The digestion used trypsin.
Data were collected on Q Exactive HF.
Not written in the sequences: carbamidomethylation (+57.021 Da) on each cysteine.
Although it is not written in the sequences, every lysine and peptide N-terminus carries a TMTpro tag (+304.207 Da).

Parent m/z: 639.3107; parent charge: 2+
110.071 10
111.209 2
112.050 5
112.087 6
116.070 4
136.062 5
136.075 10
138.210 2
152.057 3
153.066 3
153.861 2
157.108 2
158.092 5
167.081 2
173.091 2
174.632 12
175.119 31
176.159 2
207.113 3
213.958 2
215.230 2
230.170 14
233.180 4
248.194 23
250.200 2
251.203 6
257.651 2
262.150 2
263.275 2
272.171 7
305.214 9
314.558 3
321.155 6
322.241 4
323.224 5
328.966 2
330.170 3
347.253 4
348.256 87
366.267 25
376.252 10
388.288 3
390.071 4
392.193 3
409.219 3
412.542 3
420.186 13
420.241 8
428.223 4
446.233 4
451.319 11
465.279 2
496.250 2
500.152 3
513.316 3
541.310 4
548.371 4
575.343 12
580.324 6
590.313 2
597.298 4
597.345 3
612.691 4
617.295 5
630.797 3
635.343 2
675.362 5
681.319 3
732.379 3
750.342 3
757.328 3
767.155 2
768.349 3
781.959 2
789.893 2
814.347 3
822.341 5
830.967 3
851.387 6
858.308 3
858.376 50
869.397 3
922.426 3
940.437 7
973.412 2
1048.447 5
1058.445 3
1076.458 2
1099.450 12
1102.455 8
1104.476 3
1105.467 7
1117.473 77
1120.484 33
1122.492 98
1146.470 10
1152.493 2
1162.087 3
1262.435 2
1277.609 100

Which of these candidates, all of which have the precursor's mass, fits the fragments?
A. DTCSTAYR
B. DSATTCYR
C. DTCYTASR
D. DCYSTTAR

A. How many b and y ions does each candidate match? 10 for A, 4 for B, 7 for C and 3 for D.

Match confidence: 0.99
Ion assignments: 175.119 y1, 409.219 y3, 597.298 y5, 757.328 y6, 858.376 y7, 420.241 b1, 681.319 b3, 768.349 b4, 869.397 b5, 940.437 b6, 157.108 y1-H2O, 158.092 y1-NH3, 321.155 y2-NH3, 392.193 y3-NH3, 750.342 b4-H2O, 851.387 b5-H2O, 922.426 b6-H2O, 630.797 p-NH3²⁺, 1277.609 p, 112.087 immonium R-NH3, 136.075 immonium Y, 305.214 whole tag